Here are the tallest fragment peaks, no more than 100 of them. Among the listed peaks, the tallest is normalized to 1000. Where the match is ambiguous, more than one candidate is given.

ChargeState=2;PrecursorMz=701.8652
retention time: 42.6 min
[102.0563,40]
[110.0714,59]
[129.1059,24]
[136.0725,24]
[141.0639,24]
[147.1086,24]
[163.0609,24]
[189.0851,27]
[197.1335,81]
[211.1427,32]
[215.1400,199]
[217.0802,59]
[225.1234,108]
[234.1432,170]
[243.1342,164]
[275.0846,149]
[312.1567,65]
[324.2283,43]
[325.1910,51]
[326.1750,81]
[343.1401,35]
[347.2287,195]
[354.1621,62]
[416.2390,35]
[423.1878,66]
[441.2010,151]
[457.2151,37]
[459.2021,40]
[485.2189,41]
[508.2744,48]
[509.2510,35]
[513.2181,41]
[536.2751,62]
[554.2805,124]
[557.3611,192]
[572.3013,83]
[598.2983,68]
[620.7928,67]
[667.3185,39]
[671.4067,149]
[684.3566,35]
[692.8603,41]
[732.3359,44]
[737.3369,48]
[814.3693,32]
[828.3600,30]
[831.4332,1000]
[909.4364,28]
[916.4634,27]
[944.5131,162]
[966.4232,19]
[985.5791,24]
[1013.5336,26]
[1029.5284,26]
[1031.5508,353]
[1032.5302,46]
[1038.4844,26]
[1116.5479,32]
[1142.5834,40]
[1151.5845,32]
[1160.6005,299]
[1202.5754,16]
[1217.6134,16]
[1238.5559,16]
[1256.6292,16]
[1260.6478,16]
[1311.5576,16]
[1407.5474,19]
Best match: ELESIC[Carbamidomethyl]NPIISK
Confidence in the match: 0.50
Other possibilities: ELESLC[Carbamidomethyl]NPIISK (0.50)
The I/L forms fit the peaks equally well.
Precursor neutral mass: 1401.716 Da
Ion assignments for the leading candidate: a_1 = 102.0563; int(ES-CO) = 189.0851; int(PI) = 211.1427; a_2 = 215.1400; int(ES) = 217.0802; b_2-H2O = 225.1234; y_2 = 234.1432; b_2 = 243.1342; int(PII) = 324.2283; y_3 = 347.2287; b_3-H2O = 354.1621; b_4-H2O = 441.2010; b_4 = 459.2021; int(IC[Carbamidomethyl]NP) = 485.2189; b_5-H2O = 554.2805; y_5 = 557.3611; b_5 = 572.3013; y_6 = 671.4067; precursor-H2O++ = 692.8603; b_6 = 732.3359; b_7-H2O = 828.3600; y_7 = 831.4332; y_8 = 944.5131; y_9-H2O = 1013.5336; y_9 = 1031.5508; b_9-H2O = 1038.4844; y_10-H2O = 1142.5834; b_10-H2O = 1151.5845; y_10 = 1160.6005; b_11 = 1256.6292

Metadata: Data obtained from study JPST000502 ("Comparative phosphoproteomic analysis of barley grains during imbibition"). The sample: organism: Hordeum vulgare; strain: Golden Promise; material: embryo; extract: phosphopeptide enrichment (HAMMOC, titania). The digest was prepared with trypsin. MS instrument: TripleTOF 5600.